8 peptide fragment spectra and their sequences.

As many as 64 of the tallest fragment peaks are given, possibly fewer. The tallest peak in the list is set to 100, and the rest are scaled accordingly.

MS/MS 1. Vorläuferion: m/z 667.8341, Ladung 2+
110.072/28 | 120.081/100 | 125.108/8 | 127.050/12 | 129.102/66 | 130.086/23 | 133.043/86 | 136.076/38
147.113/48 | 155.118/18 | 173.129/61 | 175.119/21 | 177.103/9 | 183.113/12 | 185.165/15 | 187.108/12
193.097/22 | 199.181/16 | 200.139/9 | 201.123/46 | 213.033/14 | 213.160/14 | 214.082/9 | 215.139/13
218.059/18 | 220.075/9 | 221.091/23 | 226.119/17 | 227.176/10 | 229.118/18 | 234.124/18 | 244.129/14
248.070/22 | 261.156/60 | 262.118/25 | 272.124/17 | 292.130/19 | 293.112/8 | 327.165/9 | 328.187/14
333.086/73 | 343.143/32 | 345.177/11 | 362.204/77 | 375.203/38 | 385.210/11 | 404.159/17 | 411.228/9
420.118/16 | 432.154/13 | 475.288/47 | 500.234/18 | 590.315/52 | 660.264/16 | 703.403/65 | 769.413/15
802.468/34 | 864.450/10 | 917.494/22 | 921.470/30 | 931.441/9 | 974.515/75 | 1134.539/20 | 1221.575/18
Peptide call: LSC(+57.02)GDVLDITNK
Confidence: very strong
Other contenders: none close
Modified residues: carbamidomethylation on C3; Bond coverage: 11 of 11; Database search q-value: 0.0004
Annotation:
133.043,imm. C(cam)
362.204,y3
974.515,y9
333.086,C(+57.02)GD internal
129.102,y1-H2O
703.403,y6
173.129,a2
261.156,y2
590.315,y5
147.113,y1
475.288,y4
201.123,b2
802.468,y7
343.143,b3-H2O
130.086,y1-NH3
917.494,y8
248.070,SC(+57.02) internal
1134.539,y10
229.118,LD internal
1221.575,y11
218.059,C(+57.02)G internal
272.124,GDV internal
420.118,SC(+57.02)GD internal
185.165,VL-CO internal
244.129,y2-NH3
328.187,DVL internal
213.160,VL internal
215.139,IT internal
432.154,C(+57.02)GDV internal
183.113,b2-H2O
345.177,y3-NH3
385.210,GDVL internal
220.075,SC(+57.02)-CO internal

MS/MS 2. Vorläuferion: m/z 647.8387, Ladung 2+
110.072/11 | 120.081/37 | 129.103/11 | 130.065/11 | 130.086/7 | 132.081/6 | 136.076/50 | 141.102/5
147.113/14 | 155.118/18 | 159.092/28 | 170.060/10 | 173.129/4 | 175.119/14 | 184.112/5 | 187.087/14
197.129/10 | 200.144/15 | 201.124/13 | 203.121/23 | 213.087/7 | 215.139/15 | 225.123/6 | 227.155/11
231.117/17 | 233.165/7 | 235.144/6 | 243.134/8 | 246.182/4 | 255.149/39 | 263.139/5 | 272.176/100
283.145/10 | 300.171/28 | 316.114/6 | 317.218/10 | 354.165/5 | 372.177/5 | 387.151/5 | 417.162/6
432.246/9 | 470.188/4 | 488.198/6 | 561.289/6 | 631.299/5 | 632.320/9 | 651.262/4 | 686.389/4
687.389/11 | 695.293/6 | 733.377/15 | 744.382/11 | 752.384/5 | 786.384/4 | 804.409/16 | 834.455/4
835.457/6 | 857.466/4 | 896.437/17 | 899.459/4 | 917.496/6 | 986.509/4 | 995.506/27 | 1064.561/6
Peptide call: WIVYTAEDAVK
Confidence: very strong
Other contenders: none close
Modified residues: none; Bond coverage: 9 of 10; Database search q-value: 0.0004
Annotation:
272.176,a2
136.076,imm. Y
300.171,b2
159.092,imm. W
995.506,y9
896.437,y8
733.377,y7
147.113,y1
129.103,y1-H2O
317.218,y3
432.246,y4
632.320,y6
130.086,y1-NH3
316.114,AED internal
417.162,TAED internal
561.289,y5
235.144,VY-CO internal
387.151,AEDA internal
263.139,VY internal
246.182,y2

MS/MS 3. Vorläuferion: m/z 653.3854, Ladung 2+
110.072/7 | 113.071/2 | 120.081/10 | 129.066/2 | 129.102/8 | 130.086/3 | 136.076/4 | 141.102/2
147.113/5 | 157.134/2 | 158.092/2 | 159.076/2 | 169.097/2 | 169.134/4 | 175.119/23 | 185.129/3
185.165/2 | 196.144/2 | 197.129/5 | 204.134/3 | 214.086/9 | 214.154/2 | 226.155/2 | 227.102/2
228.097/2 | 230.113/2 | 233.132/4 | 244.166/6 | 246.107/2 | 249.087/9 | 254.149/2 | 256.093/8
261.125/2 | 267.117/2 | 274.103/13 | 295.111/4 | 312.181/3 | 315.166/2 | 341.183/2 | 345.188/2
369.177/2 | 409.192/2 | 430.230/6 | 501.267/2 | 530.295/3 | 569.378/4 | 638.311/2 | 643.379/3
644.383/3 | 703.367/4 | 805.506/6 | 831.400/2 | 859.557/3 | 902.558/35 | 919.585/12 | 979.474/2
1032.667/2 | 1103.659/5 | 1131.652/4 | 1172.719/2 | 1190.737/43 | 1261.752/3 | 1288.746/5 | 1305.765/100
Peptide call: DGTLPPRPALLR
Confidence: strong
Other contenders: none close
Modified residues: none; Bond coverage: 5 of 11; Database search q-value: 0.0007; Source protein: COP9 signalosome complex subunit 6 (LOC118262675, A0A2H1WXD9); Species: Spodoptera frugiperda
Annotation:
1305.765,precursor
1190.737,y11
902.558,y8-NH3
175.119,y1
274.103,b3
919.585,y8
256.093,b3-H2O
805.506,y7-NH3
1103.659,a11
569.378,y5
1131.652,b11
644.383,precursor-H2O++
158.092,y1-NH3
246.107,a3
1172.719,y11-H2O
369.177,b4-H2O
1032.667,y9

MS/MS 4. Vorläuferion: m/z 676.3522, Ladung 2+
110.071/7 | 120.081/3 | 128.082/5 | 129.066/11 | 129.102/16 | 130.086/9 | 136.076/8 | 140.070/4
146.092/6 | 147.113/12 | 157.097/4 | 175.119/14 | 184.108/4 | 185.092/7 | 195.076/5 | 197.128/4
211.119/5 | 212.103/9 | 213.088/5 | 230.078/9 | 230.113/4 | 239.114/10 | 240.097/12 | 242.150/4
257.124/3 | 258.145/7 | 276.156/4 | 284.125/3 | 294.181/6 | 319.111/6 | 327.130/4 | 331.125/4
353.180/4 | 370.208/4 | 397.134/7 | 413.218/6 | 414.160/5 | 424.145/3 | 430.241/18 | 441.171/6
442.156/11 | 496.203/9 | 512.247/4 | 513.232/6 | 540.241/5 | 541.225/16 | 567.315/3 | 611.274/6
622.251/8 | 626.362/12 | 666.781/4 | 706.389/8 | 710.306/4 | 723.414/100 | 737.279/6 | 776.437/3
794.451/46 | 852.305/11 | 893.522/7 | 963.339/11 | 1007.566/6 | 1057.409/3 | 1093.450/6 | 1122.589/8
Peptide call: QTDNVAPPVPSAR
Confidence: very strong
Other contenders: none close
Modified residues: none; Bond coverage: 8 of 12; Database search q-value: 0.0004; Source protein: Inner centromere protein A (LOC118279359, A0A9R0EX70); Species: Spodoptera frugiperda
Annotation:
723.414,y7
794.451,y8
430.241,y4
541.225,b5-NH3
175.119,y1
626.362,y6
442.156,b4-NH3
230.078,DN internal
212.103,b2-H2O
1122.589,y11
706.389,y7-NH3
893.522,y9
185.092,PS internal
611.274,b6-H2O
1007.566,y10
441.171,b4-H2O
294.181,PPV internal
413.218,y4-NH3
540.241,b5-H2O
213.088,b2-NH3
230.113,b2
157.097,PS-CO internal
327.130,b3-H2O
197.128,PV internal
331.125,TDN internal
776.437,y8-H2O

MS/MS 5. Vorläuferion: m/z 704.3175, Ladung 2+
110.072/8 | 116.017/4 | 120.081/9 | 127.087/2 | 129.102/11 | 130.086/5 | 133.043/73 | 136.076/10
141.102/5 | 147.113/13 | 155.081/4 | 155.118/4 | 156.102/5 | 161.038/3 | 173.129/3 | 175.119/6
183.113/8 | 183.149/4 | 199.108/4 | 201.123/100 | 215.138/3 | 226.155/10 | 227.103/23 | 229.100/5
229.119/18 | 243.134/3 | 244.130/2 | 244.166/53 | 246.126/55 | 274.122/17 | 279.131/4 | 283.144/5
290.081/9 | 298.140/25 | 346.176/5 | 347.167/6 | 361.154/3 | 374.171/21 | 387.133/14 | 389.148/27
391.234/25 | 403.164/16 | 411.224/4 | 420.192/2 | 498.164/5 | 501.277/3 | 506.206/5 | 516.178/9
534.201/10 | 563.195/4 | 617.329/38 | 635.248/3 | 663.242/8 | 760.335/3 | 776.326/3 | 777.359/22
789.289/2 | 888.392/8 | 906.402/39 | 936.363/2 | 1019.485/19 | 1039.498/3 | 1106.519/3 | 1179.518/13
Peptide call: DIC(+57.02)IEC(+57.02)PEFPK
Confidence: very strong
Other contenders: none close
Modified residues: carbamidomethylation on C3 and carbamidomethylation on C6; Bond coverage: 8 of 10; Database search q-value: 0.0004
Annotation:
201.123,a2
133.043,imm. C(cam)
246.126,IC(+57.02)-CO internal
244.166,y2
906.402,y7
617.329,y5
389.148,b3
391.234,y3
227.103,PE internal
777.359,y6
374.171,PEF internal
1019.485,y8
229.119,b2
274.122,IC(+57.02) internal
403.164,C(+57.02)IE internal
387.133,EC(+57.02)P internal
1179.518,y9
147.113,y1
129.102,y1-H2O
534.201,C(+57.02)PEF internal
226.155,y2-H2O
290.081,EC(+57.02) internal
516.178,EC(+57.02)PE internal
120.081,imm. F
888.392,y7-H2O
130.086,y1-NH3
563.195,C(+57.02)IEC(+57.02) internal
199.108,PE-CO internal
760.335,y6-NH3
215.138,IE-CO internal
361.154,a3
243.134,IE internal

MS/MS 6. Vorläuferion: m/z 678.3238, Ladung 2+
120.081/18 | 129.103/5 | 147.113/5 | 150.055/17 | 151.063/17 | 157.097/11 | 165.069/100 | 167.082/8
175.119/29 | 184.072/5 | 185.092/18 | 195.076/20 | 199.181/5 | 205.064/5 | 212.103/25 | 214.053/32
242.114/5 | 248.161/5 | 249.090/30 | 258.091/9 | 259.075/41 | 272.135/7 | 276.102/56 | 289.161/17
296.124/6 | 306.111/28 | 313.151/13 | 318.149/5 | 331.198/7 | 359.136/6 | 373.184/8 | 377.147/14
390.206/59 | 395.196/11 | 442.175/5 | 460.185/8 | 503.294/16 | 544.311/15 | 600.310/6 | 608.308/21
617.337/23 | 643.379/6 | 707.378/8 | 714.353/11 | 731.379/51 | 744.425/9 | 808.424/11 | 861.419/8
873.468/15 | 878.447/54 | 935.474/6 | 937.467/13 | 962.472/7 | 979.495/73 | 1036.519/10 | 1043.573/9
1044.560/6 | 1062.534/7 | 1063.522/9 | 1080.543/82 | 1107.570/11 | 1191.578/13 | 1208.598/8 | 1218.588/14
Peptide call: M(+15.99)QTTFNNITNR
Confidence: very strong
Other contenders: none close
Modified residues: oxidation on M1; Bond coverage: 10 of 10; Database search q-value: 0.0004
Annotation:
1080.543,y9
979.495,y8
390.206,y3
276.102,b2
878.447,y7
731.379,y6
259.075,b2-NH3
175.119,y1
212.103,b2-CH4SO
617.337,y5
120.081,imm. F
289.161,y2
503.294,y4
377.147,b3
313.151,b3-CH4SO
1191.578,y10-NH3
714.353,y6-NH3
1063.522,y9-NH3
258.091,b2-H2O
373.184,y3-NH3
460.185,b4-H2O
861.419,y7-NH3
1208.598,y10
962.472,y8-NH3
1062.534,y9-H2O
272.135,y2-NH3
359.136,b3-H2O
600.310,y5-NH3

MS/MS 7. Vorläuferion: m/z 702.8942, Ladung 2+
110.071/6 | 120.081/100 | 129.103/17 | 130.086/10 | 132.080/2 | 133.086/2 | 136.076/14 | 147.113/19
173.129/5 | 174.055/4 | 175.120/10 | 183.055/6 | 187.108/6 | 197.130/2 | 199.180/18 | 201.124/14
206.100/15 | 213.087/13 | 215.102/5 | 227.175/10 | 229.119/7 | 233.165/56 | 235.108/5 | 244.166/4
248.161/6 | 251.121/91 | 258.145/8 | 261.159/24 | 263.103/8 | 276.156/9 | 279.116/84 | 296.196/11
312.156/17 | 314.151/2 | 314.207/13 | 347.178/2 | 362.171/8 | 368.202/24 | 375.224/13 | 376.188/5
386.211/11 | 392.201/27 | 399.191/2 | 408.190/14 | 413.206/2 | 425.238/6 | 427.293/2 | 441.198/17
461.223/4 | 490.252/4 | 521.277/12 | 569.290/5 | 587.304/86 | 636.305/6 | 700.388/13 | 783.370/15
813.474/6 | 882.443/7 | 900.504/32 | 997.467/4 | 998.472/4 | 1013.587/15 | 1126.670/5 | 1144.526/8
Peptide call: MFLLSLLPDVEK
Confidence: very strong
Other contenders: none close
Modified residues: none; Bond coverage: 10 of 11; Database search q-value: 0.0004
Annotation:
120.081,imm. F
251.121,a2
587.304,y5
279.116,b2
233.165,FL-CO internal
900.504,y8
392.201,b3
261.159,FL internal
147.113,y1
199.180,LL-CO internal
312.156,PDV internal
441.198,PDVE internal
129.103,y1-H2O
1013.587,y9
201.124,LS internal
213.087,PD internal
700.388,y6
314.207,LLS internal
375.224,y3
296.196,LLS-H2O internal
130.086,y1-NH3
227.175,LL internal
276.156,y2
258.145,y2-H2O
229.119,VE internal
813.474,y7
425.238,LPDV internal
187.108,DV-CO internal
1126.670,y10
215.102,DV internal
569.290,y5-H2O
173.129,LS-CO internal
490.252,y4
427.293,LLSL internal

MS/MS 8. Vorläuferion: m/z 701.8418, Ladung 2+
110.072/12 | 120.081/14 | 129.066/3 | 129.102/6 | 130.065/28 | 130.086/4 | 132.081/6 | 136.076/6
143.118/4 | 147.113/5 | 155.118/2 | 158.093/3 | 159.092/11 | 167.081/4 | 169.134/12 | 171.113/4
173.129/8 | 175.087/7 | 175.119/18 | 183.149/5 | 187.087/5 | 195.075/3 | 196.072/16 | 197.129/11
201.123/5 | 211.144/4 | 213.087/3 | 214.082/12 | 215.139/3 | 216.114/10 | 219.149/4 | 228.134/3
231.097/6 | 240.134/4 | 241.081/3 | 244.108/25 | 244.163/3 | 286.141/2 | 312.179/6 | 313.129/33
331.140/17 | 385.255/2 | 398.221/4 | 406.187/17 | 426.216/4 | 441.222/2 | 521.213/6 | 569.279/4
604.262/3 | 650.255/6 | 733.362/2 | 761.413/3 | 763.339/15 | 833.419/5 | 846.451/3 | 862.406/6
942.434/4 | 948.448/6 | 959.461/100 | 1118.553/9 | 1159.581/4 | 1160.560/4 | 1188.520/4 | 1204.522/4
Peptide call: GWSIPVIEDC(+57.02)AR
Confidence: very strong
Other contenders: none close
Modified residues: carbamidomethylation on C10; Bond coverage: 9 of 11; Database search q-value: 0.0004
Annotation:
959.461,y8
313.129,b3-H2O
244.108,b2
175.119,y1
406.187,y3
331.140,b3
763.339,y6
169.134,PV-CO internal
197.129,PV internal
159.092,imm. W
216.114,a2
173.129,SI-CO internal
650.255,y5
862.406,y7
521.213,y4
201.123,SI internal
183.149,IP-CO internal
942.434,y8-NH3
211.144,IP internal
1159.581,y10
426.216,b4-H2O
158.093,y1-NH3

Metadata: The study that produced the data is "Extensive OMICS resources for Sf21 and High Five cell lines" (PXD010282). The study's record names Spodoptera frugiperda and Trichoplusia ni. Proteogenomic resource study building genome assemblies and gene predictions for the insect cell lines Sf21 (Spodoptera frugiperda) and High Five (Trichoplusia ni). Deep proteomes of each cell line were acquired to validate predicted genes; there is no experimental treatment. Protein cleavage by trypsin. The software merged each recognised isotope cluster into one peak at charge 1.